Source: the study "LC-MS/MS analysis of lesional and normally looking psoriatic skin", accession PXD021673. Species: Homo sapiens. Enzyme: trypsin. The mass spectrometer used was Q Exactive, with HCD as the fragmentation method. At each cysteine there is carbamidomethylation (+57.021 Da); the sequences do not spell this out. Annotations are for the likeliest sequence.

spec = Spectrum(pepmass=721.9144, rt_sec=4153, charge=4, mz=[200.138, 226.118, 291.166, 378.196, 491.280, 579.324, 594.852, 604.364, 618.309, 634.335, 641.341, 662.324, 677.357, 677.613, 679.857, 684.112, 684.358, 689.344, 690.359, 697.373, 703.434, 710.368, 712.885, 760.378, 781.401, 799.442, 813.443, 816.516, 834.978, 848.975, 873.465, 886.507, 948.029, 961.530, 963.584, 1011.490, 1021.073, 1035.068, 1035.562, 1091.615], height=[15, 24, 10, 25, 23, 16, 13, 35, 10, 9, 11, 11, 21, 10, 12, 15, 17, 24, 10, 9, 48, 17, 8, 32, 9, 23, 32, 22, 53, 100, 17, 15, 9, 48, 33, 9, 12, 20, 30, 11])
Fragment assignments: 848.975 -> b15(2+); 961.530 -> b17(2+); 703.434 -> y7; 604.364 -> y6; 963.584 -> y9; 1035.562 -> b18(2+) iso1; 378.196 -> y4; 226.118 -> internal PQ; 799.442 -> b14(2+); 491.280 -> y5; 816.516 -> y8; 1035.068 -> b18(2+); 886.507 -> y24(3+); 200.138 -> a2; 594.852 -> y11(2+); 1091.615 -> b19(2+); 291.166 -> y3
Sequence: NIFKRPLGSRIEEGVPQFLVLISSGK (highly likely)
Modified residues: none; Precursor error: -1.7 ppm; Matched intensity: 57%; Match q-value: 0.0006; From protein: Collagen alpha-3(VI) chain (COL6A3, P12111); Location: 1322-1347; Measured neutral mass: 2883.628 Da; Order not shown by the fragments: N1-I2, F3-G14, P16-Q17, S24-K26